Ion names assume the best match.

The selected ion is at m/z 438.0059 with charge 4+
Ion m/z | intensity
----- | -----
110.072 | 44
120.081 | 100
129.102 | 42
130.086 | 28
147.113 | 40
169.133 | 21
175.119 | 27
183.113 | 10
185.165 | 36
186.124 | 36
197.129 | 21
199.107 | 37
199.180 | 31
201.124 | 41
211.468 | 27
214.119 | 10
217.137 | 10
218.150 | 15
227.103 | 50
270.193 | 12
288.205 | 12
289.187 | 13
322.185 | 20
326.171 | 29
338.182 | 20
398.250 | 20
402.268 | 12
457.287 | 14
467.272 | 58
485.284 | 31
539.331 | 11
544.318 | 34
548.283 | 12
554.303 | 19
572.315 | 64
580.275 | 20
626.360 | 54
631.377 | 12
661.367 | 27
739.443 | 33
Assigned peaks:
147.113: y1 +K
218.150: y2 +A
289.187: y3 +A
402.268: y4 +I
539.331: y5 +H
626.360: y6 +S
739.443: y7 +I
270.193: b2 +RL
398.250: b4 +AG
485.284: b5 +S
572.315: b6 +S
129.102: y1-18
130.086: y1-17
201.124: y2-17
467.272: b5-18
554.303: b6-18
457.287: a5
544.318: a6
199.107: PE-28 internal
227.103: PE internal
322.185: HIA internal
326.171: PEV internal
338.182: ISH internal
110.072: immonium H
Possible peptides:
* RLAGSSPEVLISHIAAK (prob. 99%)
Mods: none
Error: +0.0 ppm
Backbone bonds with an ion: 11 of 16
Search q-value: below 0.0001
Species: Bacillus subtilis
Measured neutral mass: 1747.994 Da

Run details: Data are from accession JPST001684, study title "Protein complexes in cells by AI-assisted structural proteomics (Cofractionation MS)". Derived from Bacillus subtilis subsp. subtilis str. 168. Sample conditions: strain: 168. The protein sample was treated with trypsin for digestion. Instrument of acquisition: Q Exactive.